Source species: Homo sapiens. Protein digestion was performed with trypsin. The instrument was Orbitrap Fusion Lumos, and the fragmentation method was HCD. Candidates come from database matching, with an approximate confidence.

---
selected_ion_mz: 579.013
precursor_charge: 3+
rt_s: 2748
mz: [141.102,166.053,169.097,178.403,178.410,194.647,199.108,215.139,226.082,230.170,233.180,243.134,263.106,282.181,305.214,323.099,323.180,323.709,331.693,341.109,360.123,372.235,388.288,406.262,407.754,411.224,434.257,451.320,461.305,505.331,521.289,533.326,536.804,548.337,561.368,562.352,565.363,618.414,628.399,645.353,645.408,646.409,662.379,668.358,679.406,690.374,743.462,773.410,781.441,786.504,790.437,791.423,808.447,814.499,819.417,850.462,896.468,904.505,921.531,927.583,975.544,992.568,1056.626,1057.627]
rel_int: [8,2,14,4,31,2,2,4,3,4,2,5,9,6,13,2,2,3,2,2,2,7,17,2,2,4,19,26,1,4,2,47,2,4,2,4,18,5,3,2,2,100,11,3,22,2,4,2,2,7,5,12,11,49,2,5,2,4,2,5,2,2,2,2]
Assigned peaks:
mz,ion
141.10,int. PA-CO
169.10,int. PA
215.14,int. LE-CO
243.13,int. LE
282.18,int. LPA
305.21,intact tag
331.69,y3-NH3++
406.26,a1
411.22,int. PALE
434.26,b1
451.32,y1
505.33,a2
533.33,b2
536.80,y7-NH3++
548.34,y2-NH3
565.36,y2
618.41,a3
628.40,b3-H2O
646.41,b3
662.38,y3-NH3
679.41,y3
743.46,b4
786.50,a5
790.44,y4-H2O
791.42,y4-NH3
808.45,y4
814.50,b5
904.51,y5-NH3
921.53,y5
927.58,b6
975.54,y6-NH3
992.57,y6
1056.63,b7
1057.63,b7 13C
Possible identities: {"(+304.21)-EVLPALENNK(+304.21)": "99%"}
Modified residues: a TMTpro tag on the N-terminus and a TMTpro tag on K10 | Molecular formula: C65[13C]14H133N15[15N]4O23 | Share of listed intensity explained: 77% | Cleavages seen: 9 of 9 | Source protein: Prefoldin subunit 2 (PFDN2, Q9UHV9) | Location: 85-94 | Taxon: Homo sapiens | Observed mass: 1734.017 Da | Order taken from the database: none